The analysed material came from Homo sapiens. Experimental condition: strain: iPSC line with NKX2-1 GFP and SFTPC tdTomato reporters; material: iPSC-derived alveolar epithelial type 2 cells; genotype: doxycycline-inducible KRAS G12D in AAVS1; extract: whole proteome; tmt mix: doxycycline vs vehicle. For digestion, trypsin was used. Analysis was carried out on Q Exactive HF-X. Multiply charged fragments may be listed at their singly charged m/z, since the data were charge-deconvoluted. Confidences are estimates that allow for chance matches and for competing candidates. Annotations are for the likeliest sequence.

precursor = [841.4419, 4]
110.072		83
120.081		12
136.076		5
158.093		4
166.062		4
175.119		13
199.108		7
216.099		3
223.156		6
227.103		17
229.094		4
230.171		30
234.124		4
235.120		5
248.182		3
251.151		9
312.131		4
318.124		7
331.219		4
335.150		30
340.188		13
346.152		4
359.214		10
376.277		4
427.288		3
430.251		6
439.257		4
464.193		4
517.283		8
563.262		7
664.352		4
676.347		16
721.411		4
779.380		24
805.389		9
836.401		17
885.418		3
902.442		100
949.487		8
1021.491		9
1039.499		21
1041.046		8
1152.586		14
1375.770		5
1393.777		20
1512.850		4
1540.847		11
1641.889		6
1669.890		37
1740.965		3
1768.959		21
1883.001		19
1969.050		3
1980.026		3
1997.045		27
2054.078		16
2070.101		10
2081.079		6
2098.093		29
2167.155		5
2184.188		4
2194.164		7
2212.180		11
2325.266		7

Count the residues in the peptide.
The peptide has 25 residues.

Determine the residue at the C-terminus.
Arginine (R).

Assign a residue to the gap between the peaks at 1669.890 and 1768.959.
Difference 99.069, in line with valine (V) (residue mass 99.068).

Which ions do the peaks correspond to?
175.119 y1 +R, 335.150 y2 +C[Carbamidomethyl], 464.193 y3 +E, 563.262 y4 +V, 676.347 y5 +I, 805.389 y6 +E, 902.442 y7 +P, 1039.499 y8 +H, 1152.586 y9 +L, 359.214 b1 +[TMT6plex]-E, 430.251 b2 +A, 517.283 b3 +S, 664.352 b4 +F, 779.380 b5 +D, 836.401 b6 +G, 949.487 b7 +I, 1393.777 b9 +SK[TMT6plex], 1540.847 b10 +F, 1669.890 b11 +E, 1768.959 b12 +V, 1883.001 b13 +N, 1997.045 b14 +N, 2098.093 b15 +T, 158.093 y1-NH3, 318.124 y2-NH3, 885.418 y7-NH3, 1021.491 y8-H2O, 1375.770 b9-H2O, 1980.026 b14-NH3, 2081.079 b15-NH3, 1041.046 b15-NH3++, 2194.164 b16-NH3, 331.219 a1, 1512.850 a10, 1641.889 a11, 1740.965 a12, 1969.050 a14, 2070.101 a15, 199.108 internal PE-CO, 216.099 internal NT, 223.156 internal LH-CO, 227.103 internal PE, 229.094 internal NN, 235.120 internal HP, 251.151 internal LH, 340.188 internal PEI, 439.257 internal PEIV, 721.411 internal SK[TMT6plex]FE, 110.072 imm H, 120.081 imm F, 230.171 whole tag

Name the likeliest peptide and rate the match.
[TMT6plex]-EASFDGISK[TMT6plex]FEVNNTILHPEIVEC[Carbamidomethyl]R
Assignment confidence: 99%